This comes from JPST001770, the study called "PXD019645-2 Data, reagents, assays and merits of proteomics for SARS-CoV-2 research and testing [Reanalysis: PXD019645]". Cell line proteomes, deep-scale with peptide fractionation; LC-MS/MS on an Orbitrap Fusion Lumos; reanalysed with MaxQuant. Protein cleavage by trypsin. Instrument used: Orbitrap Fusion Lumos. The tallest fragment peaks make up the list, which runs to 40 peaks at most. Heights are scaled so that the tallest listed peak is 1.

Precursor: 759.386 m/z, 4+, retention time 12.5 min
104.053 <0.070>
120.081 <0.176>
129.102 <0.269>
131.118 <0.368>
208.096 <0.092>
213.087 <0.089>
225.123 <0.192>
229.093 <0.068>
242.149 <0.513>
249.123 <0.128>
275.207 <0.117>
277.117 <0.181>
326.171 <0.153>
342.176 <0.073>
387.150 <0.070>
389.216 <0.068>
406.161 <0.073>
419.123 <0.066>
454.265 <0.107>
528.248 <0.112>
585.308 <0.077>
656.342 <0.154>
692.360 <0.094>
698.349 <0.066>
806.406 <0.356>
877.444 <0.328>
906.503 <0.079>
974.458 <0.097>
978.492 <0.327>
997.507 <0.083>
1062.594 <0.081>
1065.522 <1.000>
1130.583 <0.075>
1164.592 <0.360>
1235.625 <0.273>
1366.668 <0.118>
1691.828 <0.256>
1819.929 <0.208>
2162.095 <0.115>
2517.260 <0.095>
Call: LQFEEQVNNIKPDIMAVSTAC[+57.0215]EEIKK
ID confidence: 0.99
Modifications: carbamidomethylation on C21 | Formula: C131H216N34O44S2 | Observed mass: 3033.515 Da
Matched peaks: 104.05 (imm(M)), 120.08 (imm(F)), 129.10 (y1-H2O), 213.09 (PD internal), 225.12 (b2-NH3), 229.09 (NN internal), 242.15 (b2), 249.12 (FE-CO internal), 275.21 (y2), 277.12 (FE internal), 326.17 (PDI internal), 342.18 (QVN internal), 387.15 (EEQ internal), 389.22 (b3), 406.16 (FEE internal), 419.12 (C[+57.0215]EE internal), 454.27 (IKPD internal), 528.25 (PDIMA internal), 806.41 (y6), 877.44 (y7), 978.49 (y8), 1065.52 (y9), 1130.58 (y20 2+), 1164.59 (y10), 1235.63 (y11), 1366.67 (y12), 1691.83 (y15), 1819.93 (y16), 2517.26 (y22)